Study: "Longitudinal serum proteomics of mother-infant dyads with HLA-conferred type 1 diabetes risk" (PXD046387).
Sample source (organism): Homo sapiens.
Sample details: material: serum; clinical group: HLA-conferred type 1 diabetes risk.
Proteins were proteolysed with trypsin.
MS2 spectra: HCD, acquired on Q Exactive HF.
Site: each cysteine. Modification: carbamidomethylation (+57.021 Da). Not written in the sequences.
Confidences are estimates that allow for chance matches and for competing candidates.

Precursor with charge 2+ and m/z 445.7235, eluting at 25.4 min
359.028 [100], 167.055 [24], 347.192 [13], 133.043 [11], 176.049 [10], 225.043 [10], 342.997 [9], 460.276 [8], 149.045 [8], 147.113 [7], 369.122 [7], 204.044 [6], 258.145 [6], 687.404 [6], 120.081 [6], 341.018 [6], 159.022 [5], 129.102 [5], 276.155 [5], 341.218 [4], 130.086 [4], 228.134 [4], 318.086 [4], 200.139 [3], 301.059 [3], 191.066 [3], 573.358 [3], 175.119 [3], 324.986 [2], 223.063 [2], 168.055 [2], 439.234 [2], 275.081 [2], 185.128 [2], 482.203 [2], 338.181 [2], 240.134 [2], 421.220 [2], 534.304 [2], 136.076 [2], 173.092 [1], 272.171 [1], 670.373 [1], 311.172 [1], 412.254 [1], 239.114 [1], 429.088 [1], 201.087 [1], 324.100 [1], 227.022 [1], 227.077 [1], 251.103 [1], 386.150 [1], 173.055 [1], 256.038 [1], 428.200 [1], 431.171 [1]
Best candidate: [Carbamyl]-CNLLAEK, probability 0.90
Formula: C36H63N11O13S
Theoretical neutral mass: 889.4328 Da
Share of listed intensity explained: 31%
Bonds covered: 6 of 6
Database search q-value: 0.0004
Measured neutral mass: 889.432 Da
Order not shown by the fragments: none
Peak assignments: 347.192 [y(3)], 133.043 [immonium C(cam)], 176.049 [a(1)], 460.276 [y(4)], 147.113 [y(1)], 204.044 [b(1)], 258.145 [y(2)-H2O], 687.404 [y(6)], 129.102 [y(1)-H2O], 276.155 [y(2)], 341.218 [internal NLL], 130.086 [y(1)-NH3], 318.086 [b(2)], 301.059 [b(2)-NH3], 573.358 [y(5)], 670.373 [y(6)-NH3], 412.254 [internal NLLA], 431.171 [b(3)]